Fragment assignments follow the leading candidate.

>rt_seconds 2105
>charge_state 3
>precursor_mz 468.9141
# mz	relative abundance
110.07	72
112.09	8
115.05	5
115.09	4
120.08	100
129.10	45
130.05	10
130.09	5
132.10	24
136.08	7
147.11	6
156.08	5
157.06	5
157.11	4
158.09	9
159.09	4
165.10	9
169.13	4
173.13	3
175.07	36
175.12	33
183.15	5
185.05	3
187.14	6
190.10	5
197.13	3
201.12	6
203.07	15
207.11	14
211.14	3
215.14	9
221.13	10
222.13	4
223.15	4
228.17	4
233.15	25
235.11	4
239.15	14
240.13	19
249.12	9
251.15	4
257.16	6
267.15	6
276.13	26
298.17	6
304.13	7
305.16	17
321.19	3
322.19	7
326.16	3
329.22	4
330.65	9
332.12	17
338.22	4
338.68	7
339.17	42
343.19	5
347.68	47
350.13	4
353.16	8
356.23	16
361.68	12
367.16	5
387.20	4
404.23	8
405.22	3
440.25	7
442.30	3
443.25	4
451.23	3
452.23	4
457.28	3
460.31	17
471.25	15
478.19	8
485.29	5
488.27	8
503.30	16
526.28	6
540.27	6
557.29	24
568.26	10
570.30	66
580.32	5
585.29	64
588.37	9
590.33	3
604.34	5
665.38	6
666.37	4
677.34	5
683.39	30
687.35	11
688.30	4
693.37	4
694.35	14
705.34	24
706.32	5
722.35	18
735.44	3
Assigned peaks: 120.08 [imm. F], 110.07 [imm. H], 570.30 [y4], 585.29 [b4], 175.12 [y1], 683.39 [y5], 557.29 [a4], 722.35 [b5], 305.16 [y2-17], 471.25 [b3], 694.35 [a5], 361.68 [b5^2], 568.26 [b4-17], 158.09 [y1-17], 353.16 [b5-17^2], 112.09 [imm. R-17], 322.19 [y2], 665.38 [y5-18], 343.19 [b2], 159.09 [imm. W], 157.11 [y1-18], 452.23 [y3-17], 443.25 [a3], 326.16 [b2-17]
Interpretation: RWQNHLTFFR
Estimated confidence: 0.99
Mods: none
Elemental formula: C66H93N21O14
Share of listed intensity explained: 43%
Neutral mass: 1403.720 Da

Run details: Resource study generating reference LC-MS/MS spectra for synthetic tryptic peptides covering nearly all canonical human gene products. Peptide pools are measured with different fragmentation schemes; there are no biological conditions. Conditions of this sample: run type: standard. Fragmentation was done with HCD. These are synthetic peptides, not a digest.